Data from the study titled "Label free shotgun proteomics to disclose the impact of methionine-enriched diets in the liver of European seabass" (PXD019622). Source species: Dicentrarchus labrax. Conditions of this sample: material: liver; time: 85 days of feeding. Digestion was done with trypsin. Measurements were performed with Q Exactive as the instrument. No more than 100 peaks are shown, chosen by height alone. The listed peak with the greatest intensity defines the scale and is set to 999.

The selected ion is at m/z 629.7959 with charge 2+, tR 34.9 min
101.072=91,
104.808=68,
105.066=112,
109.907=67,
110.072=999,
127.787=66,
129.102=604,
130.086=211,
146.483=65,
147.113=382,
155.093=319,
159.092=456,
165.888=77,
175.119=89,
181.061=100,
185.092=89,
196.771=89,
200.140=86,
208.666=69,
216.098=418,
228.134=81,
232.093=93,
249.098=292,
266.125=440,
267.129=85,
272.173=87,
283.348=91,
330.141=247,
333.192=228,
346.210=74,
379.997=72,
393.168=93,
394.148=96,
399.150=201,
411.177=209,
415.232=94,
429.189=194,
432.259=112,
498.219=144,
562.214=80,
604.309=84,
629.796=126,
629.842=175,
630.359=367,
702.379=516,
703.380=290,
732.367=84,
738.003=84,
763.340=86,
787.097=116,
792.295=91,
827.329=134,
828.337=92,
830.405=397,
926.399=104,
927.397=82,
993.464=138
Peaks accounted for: 147.113 = y1 +K, 333.192 = y2 +W, 432.259 = y3 +V, 604.309 = y5 +GD, 830.405 = y7 +PE, 993.464 = y8 +Y, 266.125 = b2 +HQ, 429.189 = b3 +Y, 827.329 = b7, 926.399 = b8 +V, 129.102 = y1-H2O, 130.086 = y1-NH3, 415.232 = y3-NH3, 249.098 = b2-NH3, 411.177 = b3-H2O, 629.796 = p++, 399.150 = int(PEGD), 498.219 = int(PEGDV), 101.072 = immonium Q, 110.072 = immonium H, 159.092 = immonium W, 267.129 = b2 iso1, 828.337 = b7 iso1, 927.397 = b8 iso1
Proposed peptide: HQYPEGDVWK
Confidence: 99%
Competing matches: nothing close
Mods: none
Theoretical neutral mass: 1257.5778 Da
Intensity explained: 57%
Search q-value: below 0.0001